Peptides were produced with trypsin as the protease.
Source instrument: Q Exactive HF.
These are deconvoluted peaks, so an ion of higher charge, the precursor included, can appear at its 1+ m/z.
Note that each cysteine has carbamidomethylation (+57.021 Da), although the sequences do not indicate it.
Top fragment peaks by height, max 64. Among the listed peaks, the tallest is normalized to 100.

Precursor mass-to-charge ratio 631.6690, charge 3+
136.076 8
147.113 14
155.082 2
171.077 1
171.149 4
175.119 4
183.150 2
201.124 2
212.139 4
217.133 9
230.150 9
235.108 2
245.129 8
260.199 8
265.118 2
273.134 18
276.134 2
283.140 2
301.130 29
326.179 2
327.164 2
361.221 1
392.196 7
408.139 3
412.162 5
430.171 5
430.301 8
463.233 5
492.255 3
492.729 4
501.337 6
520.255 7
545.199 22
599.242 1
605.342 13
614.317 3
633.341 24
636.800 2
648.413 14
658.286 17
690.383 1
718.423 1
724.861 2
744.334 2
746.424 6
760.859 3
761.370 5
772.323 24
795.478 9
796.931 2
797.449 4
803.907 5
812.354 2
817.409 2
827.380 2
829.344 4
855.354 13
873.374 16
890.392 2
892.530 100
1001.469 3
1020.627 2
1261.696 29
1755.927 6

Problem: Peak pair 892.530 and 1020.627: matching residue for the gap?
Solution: The two peaks differ by 128.097; this matches lysine (K), residue mass 128.095.

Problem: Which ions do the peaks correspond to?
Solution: 136.076 [immonium Y] | 147.113 [y1] | 212.139 [TK-H2O internal] | 217.133 [PF-CO internal] | 230.150 [TK internal] | 245.129 [PF internal] | 260.199 [y2] | 273.134 [a2] | 276.134 [FAG internal] | 301.130 [b2] | 392.196 [PFF internal] | 408.139 [YED internal] | 412.162 [b3-H2O] | 430.171 [b3] | 430.301 [y4] | 463.233 [PFFA internal] | 492.729 [b8-NH3 2+] | 501.337 [y5] | 520.255 [PFFAG internal] | 545.199 [b4] | 633.341 [PFFAGL internal] | 648.413 [y6] | 658.286 [b5] | 744.334 [a6] | 760.859 [b13 2+] | 772.323 [b6] | 795.478 [y7] | 796.931 [y14 2+] | 817.409 [b14 2+] | 855.354 [b7-H2O] | 873.374 [b7] | 892.530 [y8] | 1001.469 [b8] | 1020.627 [y9] | 1755.927 [y15]

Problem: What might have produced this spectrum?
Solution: HYEDLNTKPFFAGLIK
Confidence: 0.99

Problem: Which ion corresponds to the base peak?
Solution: You are looking at y8 at m/z 892.530, which corresponds to the last 8 residues (PFFAGLIK), charge 1+.

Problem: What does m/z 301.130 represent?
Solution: Peak m/z 301.130 -> b2: the first 2 residues (HY), charge 1+.

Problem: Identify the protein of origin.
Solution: Nucleoside diphosphate kinase (SMACR_04392, A0A8S8ZKY4), residues 177 to 192.

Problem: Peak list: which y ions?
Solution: y1, y2, y4, y5, y6, y7, y8, y9, y14 and y15.